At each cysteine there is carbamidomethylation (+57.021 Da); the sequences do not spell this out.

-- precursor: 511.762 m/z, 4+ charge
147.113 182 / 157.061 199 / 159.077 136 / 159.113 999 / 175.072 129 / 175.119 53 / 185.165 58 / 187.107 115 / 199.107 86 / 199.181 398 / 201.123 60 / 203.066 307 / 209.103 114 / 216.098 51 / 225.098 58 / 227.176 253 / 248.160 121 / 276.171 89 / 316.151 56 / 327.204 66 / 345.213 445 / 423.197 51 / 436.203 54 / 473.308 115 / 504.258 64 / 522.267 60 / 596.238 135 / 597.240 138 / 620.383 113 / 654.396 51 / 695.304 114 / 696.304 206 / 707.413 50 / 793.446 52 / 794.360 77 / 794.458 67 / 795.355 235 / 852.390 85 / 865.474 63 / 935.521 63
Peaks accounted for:
y1 +K 147.113
y2 +T 248.160
y3 +P 345.213
y4 +K 473.308
y5 +F 620.383
y8 +SDI 935.521
b2 +SV 187.107
y3-H2O 327.204
a2 159.113
SDI internal 316.151
PSHT internal 423.197
PSHTV internal 522.267
Candidates, best first:
#1 SVSDAPSHTVQSDIFKPTK [90%]
Modified residues: none; Calculated monoisotopic mass: 2043.0273 Da; Explained intensity: 41%; Cleavages seen: 7 of 18; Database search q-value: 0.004; Source protein: Isocitrate dehydrogenase [NAD] subunit 1, mitochondrial (MMYC01_208299, A0A175VWD8); Residues: 30-48; Species: Madurella mycetomatis; Termini: one end was not made by the enzyme

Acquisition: The material is from Madurella mycetomatis. The sample: strain: MM55; material: mycelia; treatment: iron limitation; time: 7 days; medium: iron-deplete yeast nitrogen base with glucose and glutamine, pH 6.5; extract: SDS lysate, FASP tryptic digest. Protease used: trypsin. The measurements used Q Exactive as the mass spectrometer and HCD for fragmentation.